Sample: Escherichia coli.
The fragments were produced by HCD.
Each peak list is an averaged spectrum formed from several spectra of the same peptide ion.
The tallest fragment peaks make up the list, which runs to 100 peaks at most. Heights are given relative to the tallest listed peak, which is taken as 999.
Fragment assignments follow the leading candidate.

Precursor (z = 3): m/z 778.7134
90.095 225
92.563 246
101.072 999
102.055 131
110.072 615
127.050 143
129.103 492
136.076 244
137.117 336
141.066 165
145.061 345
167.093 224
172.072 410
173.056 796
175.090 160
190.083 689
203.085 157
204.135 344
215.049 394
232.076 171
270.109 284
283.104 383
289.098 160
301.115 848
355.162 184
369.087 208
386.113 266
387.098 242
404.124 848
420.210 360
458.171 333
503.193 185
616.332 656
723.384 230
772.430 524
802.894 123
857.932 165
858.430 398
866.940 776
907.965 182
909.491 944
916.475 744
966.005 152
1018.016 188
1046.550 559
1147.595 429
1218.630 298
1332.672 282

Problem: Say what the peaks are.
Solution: [(204.135, "y2"), (167.093, "y3++"), (420.210, "y4"), (616.332, "y6"), (772.430, "y7"), (909.491, "y8"), (1046.550, "y9"), (1147.595, "y10"), (1218.630, "y11"), (1332.672, "y12"), (723.384, "y13++"), (866.940, "y16++"), (916.475, "y17++"), (966.005, "y18++"), (173.056, "b2"), (301.115, "b3"), (404.124, "b4"), (503.193, "b5"), (129.103, "y1-H2O"), (857.932, "y16-H2O++"), (858.430, "y16-NH3++"), (907.965, "y17-NH3++"), (283.104, "b3-H2O"), (386.113, "b4-H2O"), (387.098, "b4-NH3"), (145.061, "a2"), (175.090, "internal CV-CO"), (203.085, "internal CV"), (232.076, "internal QC"), (289.098, "internal GQC"), (101.072, "imm(Q)"), (102.055, "imm(E)"), (110.072, "imm(H)")]

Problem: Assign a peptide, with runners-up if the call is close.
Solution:
1. DGQCVVGTELNATHHRPVSEGK	99%

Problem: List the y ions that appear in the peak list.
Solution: y2, y3, y4, y6, y7, y8, y9, y10, y11, y12, y13, y16, y17 and y18.

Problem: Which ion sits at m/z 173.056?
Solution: The signal at m/z 173.056 corresponds to b2, namely the first 2 residues (DG), charge 1+.

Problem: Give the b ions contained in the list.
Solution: b2, b3, b4 and b5.